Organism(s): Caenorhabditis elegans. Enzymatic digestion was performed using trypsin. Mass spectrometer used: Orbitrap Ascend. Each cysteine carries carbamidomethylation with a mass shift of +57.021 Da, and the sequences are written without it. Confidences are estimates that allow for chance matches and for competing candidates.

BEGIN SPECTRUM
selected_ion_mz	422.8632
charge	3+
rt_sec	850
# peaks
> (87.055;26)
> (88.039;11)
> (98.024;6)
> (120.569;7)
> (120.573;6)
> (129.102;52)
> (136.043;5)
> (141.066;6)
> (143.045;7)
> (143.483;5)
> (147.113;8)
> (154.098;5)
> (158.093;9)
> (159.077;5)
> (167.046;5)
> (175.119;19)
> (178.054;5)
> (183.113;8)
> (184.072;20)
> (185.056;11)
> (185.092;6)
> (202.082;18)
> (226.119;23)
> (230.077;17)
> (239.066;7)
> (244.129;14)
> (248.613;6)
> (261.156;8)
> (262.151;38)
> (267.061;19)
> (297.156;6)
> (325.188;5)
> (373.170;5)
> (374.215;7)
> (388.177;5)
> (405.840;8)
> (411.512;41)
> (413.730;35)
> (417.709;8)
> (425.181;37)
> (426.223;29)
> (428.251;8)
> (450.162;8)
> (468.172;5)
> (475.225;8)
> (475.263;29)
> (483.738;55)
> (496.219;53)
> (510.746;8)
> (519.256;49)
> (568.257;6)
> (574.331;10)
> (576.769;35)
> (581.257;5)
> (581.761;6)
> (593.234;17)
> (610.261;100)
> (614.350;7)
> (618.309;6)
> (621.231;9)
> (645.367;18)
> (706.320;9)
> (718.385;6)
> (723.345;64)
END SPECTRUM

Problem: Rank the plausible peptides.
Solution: NDADKINAM(diox)SR
Match confidence: highly likely

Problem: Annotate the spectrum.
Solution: 175.119 = y1; 262.151 = y2; 425.181 = y3; 496.219 = y4; 248.613 = y4^2; 610.261 = y5; 723.345 = y6; 426.223 = y7^2; 483.738 = y8^2; 519.256 = y9^2; 576.769 = y10^2; 230.077 = b2; 158.093 = y1-NH3; 593.234 = y5-NH3; 706.320 = y6-NH3; 417.709 = y7-NH3^2; 475.225 = y8-NH3^2; 510.746 = y9-NH3^2; 568.257 = y10-NH3^2; 87.055 = a1; 202.082 = a2; 244.129 = int DK; 428.251 = int ADKI; 88.039 = imm. D

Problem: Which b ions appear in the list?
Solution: b2.